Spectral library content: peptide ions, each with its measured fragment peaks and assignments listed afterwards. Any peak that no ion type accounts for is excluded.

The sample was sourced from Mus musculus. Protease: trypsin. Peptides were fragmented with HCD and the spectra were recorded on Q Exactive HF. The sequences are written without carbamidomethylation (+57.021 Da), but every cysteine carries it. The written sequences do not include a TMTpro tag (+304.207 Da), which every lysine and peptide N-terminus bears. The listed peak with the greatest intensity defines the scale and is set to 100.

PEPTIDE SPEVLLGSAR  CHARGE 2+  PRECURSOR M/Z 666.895
157.1085	10	y1-H2O
158.0923	31	y1-NH3
175.1190	85	y1
229.1292	14	y2-NH3
246.1559	13	y2
305.2142	40	cleaved tag
316.1617	10	y3-NH3
326.1708	72	int. PEV
333.1877	9	y3
364.2511	35	a1
373.1831	26	y4-NH3
390.2091	29	y4
392.2462	100	b1
439.2549	34	int. PEVL
486.2669	12	y5-NH3
503.2938	23	y5
552.3394	18	int. PEVLL
616.3774	19	y6
618.3416	66	b3
657.8905	9	precursor-H2O^2+
689.4152	14	a4
715.4459	75	y7
717.4101	92	b4
830.4944	44	b5
924.5153	8	y9-NH3
941.5414	96	y9
943.5786	8	b6
Chance of being right: 99%